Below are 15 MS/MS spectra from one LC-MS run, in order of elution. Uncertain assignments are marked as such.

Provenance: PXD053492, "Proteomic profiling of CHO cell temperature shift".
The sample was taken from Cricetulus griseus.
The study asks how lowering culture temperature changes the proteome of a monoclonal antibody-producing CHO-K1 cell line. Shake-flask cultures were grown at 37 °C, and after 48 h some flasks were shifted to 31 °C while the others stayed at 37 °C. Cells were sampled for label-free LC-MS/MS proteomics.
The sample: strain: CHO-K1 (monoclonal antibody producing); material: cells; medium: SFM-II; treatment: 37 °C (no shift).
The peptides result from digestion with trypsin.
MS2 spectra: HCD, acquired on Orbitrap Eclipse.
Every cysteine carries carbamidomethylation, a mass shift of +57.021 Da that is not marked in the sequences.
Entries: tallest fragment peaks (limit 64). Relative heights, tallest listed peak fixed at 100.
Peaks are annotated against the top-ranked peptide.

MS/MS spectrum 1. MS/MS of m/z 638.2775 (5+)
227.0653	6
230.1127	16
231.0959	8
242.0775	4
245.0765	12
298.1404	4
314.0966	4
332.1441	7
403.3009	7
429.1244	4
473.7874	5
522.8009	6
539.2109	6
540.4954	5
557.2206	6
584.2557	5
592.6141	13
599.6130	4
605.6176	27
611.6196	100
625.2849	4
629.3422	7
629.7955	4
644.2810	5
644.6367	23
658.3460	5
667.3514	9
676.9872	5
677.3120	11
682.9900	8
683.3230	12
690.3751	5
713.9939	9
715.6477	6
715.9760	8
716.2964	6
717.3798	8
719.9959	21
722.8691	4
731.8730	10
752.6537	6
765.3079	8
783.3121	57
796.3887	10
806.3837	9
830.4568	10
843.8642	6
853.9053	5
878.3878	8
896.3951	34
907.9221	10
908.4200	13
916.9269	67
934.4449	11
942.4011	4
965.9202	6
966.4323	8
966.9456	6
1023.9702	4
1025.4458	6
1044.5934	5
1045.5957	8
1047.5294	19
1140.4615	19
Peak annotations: no assignments
Likeliest peptide: unknown

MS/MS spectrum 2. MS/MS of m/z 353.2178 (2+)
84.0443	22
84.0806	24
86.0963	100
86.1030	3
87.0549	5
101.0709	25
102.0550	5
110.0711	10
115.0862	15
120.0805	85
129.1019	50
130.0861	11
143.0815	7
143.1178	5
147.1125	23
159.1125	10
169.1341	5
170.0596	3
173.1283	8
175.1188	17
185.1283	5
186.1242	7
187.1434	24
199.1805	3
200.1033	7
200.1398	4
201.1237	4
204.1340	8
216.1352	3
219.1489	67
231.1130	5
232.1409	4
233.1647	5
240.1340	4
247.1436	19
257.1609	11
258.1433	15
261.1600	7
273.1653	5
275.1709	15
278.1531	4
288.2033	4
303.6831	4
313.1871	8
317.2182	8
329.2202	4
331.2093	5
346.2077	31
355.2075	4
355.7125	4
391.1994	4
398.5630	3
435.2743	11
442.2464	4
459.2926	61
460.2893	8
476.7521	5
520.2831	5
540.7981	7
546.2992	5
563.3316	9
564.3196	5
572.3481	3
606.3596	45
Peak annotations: no assignments
Likeliest peptide: no reliable match

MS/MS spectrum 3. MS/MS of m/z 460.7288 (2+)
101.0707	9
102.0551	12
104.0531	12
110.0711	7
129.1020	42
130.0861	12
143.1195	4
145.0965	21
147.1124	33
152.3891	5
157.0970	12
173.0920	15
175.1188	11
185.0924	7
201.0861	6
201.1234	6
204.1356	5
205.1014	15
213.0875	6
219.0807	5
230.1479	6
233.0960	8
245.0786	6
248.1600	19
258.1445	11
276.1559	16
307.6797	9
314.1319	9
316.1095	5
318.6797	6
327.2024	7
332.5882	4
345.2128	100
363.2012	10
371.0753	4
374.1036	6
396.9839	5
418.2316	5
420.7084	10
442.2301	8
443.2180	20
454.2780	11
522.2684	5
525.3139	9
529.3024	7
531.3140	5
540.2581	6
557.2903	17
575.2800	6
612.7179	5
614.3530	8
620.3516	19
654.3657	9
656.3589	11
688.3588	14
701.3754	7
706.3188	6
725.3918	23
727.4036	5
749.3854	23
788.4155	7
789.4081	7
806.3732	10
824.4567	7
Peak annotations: 175.1188 (y1 +R), 363.2012 (y3 +TS), 575.2800 (y5 +DP), 688.3588 (y6 +I), 233.0960 (b2 +TM), 443.2180 (y4-NH3), 540.2581 (b5-H2O), 205.1014 (a2), 104.0531 (imm M)
Likeliest peptide: TMIDPTSR [0.60]
Apparently also in the isolation window: KLDEAVAEAHLGK, charge 3, m/z 460.92; its peaks: 147.1124 (y1), 204.1356 (y2), 454.2780 (y4), 525.3139 (y5), 557.2903 (b5), 656.3589 (b6), 725.3918 (y7), 727.4036 (b7)

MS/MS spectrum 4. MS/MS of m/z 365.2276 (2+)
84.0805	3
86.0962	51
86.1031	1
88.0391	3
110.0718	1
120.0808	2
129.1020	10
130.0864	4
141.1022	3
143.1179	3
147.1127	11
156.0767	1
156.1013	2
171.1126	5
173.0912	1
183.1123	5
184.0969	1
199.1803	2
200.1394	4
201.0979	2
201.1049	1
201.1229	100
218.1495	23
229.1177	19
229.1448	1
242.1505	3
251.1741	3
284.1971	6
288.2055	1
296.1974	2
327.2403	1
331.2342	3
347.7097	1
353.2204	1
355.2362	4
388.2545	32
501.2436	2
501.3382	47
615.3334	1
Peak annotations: 147.1127 (y1 +K), 218.1495 (y2 +A), 331.2342 (y3 +I), 388.2545 (y4 +G), 501.3382 (y5 +I), 251.1741 (y5 2+), 229.1177 (b2 +DL), 129.1020 (y1-H2O), 130.0864 (y1-NH3), 200.1394 (y2-H2O), 88.0391 (a1), 201.1229 (a2), 143.1179 (internal IG-CO), 171.1126 (internal IG), 242.1505 (internal GIA), 284.1971 (internal LIG), 355.2362 (internal IGIA), 84.0805 (imm K-NH3), 86.0962 (imm L/I)
Likeliest peptide: DLIGIAK [0.55]; DLLGLAK [0.25]
I/L variants: identical fragment masses.

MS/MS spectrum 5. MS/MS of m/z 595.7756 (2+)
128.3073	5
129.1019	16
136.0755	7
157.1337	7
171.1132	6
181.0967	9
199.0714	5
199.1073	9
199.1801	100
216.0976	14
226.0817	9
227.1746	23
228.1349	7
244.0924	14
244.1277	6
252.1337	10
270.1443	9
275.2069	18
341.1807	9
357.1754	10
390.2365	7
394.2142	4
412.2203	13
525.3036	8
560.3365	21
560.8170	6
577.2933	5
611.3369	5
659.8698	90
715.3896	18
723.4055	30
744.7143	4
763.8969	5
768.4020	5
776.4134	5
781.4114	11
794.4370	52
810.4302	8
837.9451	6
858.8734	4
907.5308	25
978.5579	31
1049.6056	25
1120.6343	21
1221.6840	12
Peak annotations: no assignments
Likeliest peptide: unidentified

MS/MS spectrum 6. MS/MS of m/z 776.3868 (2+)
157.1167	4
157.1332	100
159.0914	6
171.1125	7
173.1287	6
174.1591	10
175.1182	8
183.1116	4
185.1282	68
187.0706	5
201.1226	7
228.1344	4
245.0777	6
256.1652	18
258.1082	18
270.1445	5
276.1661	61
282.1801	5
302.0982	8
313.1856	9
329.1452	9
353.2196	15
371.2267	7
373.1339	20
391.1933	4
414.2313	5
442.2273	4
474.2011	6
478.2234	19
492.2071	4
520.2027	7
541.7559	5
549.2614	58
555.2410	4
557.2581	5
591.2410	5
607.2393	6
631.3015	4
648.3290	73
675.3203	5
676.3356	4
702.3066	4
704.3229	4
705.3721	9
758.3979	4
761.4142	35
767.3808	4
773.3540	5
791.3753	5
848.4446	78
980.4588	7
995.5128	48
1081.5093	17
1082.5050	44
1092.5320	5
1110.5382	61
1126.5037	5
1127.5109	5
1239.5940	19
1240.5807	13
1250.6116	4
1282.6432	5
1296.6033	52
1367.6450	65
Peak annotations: no assignments
Likeliest peptide: unknown

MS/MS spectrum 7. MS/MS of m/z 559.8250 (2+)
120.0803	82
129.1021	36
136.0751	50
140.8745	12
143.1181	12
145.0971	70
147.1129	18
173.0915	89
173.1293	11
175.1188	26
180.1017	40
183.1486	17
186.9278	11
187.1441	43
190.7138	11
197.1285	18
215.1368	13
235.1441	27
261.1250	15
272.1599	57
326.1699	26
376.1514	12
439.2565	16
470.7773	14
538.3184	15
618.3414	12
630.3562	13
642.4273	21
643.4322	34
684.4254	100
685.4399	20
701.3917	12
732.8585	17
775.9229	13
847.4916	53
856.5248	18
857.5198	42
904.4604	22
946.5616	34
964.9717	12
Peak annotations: no assignments
Likeliest peptide: no reliable match

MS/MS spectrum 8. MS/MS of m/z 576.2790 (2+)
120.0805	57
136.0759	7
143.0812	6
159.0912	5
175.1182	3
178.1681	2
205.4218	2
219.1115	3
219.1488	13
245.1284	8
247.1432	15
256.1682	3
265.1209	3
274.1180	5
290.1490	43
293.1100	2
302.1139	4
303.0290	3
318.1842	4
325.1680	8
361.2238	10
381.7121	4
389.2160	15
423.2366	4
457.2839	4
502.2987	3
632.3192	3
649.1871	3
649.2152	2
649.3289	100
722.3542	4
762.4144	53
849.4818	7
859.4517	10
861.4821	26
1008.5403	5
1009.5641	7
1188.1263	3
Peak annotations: no assignments
Likeliest peptide: not identified
Part of the spectrum fits: AAFVLPEFTR, charge 2, m/z 575.82; its peaks: 143.0812 (b2), 175.1182 (y1), 290.1490 (b3), 389.2160 (b4), 423.2366 (y3), 502.2987 (b5), 649.3289 (y5), 762.4144 (y6), 861.4821 (y7)

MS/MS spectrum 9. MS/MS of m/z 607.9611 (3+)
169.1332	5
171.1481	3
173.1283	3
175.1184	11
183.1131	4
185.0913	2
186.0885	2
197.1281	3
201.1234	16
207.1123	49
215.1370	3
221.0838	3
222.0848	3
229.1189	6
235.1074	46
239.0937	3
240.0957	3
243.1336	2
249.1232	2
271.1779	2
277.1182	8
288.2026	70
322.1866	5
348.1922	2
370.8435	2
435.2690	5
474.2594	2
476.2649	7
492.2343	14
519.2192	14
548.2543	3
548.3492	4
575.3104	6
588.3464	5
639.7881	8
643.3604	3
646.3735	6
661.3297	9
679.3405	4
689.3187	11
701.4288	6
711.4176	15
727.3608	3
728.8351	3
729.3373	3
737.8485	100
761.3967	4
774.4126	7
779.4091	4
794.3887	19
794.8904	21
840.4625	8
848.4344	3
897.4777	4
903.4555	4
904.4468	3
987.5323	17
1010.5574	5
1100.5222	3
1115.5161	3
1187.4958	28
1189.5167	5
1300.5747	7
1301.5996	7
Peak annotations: no assignments
Likeliest peptide: none found

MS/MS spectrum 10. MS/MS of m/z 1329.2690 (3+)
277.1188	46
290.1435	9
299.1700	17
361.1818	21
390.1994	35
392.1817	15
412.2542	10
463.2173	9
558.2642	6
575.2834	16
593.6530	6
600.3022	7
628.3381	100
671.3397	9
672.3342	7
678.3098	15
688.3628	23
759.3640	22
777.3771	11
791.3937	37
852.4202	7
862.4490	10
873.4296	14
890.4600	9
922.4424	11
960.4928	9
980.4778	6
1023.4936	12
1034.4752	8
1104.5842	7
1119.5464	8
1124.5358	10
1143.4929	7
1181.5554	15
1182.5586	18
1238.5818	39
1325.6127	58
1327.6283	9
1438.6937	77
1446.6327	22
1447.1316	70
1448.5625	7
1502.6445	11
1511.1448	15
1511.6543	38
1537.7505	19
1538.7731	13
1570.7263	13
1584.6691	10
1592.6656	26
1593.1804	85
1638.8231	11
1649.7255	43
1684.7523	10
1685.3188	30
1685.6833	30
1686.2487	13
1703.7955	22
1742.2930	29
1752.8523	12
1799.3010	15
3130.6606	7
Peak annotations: no assignments
Likeliest peptide: not identified
Part of the spectrum fits: FEIINAIYEPTEEECEWKPDEEEEISEELKEK, charge 3, m/z 1328.94; its peaks: 277.1188 (b2), 390.1994 (b3), 688.3628 (b6), 862.4490 (y7), 1104.5842 (y9), 1703.7955 (y14)

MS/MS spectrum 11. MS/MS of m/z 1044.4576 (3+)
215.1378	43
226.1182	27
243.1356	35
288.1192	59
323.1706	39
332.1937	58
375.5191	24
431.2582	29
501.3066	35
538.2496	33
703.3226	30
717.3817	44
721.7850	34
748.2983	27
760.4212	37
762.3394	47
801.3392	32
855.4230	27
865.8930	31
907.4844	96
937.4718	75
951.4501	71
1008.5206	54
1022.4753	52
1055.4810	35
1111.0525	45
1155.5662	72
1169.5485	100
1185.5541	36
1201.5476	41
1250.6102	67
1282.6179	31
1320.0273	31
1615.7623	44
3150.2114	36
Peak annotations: no assignments
Likeliest peptide: unknown

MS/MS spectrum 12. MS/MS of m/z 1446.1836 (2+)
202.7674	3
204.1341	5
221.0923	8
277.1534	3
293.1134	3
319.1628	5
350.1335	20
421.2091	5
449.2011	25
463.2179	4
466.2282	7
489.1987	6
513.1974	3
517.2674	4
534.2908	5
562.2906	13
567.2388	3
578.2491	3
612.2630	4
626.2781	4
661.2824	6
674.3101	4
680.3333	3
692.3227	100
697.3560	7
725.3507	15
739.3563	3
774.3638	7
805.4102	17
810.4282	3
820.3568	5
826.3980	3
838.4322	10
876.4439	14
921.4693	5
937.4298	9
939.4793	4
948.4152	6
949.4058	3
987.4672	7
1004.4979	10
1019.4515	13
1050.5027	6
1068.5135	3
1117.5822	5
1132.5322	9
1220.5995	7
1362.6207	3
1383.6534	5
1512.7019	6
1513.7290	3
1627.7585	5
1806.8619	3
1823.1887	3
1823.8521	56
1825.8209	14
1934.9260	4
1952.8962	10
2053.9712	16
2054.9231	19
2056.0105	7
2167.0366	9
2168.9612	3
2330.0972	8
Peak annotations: no assignments
Likeliest peptide: not identified

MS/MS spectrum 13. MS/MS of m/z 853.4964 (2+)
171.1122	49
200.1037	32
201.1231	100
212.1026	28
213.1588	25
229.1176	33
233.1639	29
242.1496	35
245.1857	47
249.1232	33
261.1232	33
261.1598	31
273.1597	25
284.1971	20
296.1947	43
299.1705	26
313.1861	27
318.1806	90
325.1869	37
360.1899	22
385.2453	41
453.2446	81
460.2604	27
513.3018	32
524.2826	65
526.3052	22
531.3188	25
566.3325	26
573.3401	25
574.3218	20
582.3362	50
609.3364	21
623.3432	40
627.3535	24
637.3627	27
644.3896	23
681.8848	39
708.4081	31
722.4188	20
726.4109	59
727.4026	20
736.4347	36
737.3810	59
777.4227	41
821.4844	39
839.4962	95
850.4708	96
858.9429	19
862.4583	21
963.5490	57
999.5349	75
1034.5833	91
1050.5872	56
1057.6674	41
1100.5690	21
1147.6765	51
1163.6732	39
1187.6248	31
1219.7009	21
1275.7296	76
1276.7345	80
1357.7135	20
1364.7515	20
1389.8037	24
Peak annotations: no assignments
Likeliest peptide: none found

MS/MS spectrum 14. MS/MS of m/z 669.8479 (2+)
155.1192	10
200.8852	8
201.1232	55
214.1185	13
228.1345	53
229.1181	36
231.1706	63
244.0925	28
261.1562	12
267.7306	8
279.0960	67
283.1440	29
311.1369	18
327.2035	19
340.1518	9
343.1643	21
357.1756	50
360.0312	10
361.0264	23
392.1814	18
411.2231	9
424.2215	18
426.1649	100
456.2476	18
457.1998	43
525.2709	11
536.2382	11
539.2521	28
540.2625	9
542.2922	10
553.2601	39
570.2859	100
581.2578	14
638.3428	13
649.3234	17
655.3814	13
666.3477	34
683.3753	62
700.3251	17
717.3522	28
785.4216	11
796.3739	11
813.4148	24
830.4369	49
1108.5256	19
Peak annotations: no assignments
Likeliest peptide: unidentified

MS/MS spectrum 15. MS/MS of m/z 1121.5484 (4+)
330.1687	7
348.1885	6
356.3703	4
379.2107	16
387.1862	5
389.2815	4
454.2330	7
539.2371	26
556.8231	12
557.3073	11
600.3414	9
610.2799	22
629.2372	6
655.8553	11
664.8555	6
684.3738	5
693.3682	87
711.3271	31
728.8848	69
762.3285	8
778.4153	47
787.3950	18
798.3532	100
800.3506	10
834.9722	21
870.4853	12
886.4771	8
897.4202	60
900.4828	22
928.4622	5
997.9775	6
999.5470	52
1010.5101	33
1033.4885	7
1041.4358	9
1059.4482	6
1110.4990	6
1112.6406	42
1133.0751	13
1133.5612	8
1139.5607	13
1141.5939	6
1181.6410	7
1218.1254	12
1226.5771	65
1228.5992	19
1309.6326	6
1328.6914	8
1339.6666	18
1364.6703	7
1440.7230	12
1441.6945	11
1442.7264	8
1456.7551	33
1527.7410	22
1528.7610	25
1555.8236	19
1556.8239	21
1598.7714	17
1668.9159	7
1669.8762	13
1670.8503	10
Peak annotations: no assignments
Likeliest peptide: unassigned